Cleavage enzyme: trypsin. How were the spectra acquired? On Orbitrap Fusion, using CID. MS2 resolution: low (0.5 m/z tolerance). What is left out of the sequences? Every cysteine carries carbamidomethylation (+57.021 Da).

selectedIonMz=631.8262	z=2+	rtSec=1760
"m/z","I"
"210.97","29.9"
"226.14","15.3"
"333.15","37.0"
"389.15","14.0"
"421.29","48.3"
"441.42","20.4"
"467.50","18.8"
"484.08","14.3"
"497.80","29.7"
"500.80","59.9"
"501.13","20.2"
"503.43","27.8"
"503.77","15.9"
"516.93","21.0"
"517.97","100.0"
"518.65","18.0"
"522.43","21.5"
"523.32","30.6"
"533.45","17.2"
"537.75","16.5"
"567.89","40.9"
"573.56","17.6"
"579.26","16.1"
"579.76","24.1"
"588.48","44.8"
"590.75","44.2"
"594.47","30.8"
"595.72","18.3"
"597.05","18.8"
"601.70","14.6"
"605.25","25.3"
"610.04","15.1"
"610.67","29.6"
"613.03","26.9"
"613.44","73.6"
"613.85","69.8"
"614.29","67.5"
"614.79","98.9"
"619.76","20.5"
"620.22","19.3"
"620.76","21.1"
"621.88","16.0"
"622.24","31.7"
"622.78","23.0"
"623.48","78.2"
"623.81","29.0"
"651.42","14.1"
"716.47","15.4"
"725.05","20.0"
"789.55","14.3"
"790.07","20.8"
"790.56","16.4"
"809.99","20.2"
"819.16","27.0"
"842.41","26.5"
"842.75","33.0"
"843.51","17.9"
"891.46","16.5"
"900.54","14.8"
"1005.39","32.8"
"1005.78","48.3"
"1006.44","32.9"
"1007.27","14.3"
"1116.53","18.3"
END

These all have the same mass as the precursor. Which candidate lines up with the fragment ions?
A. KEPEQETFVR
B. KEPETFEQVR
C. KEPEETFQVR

Option: A; peptide: KEPEQETFVR.

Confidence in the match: near certain
Fragment matches:
421.29	y3
522.43	y4
651.42	y5
1005.78	y8
503.43	y8++
567.89	y9++
842.75	b7
594.47	b5-H2O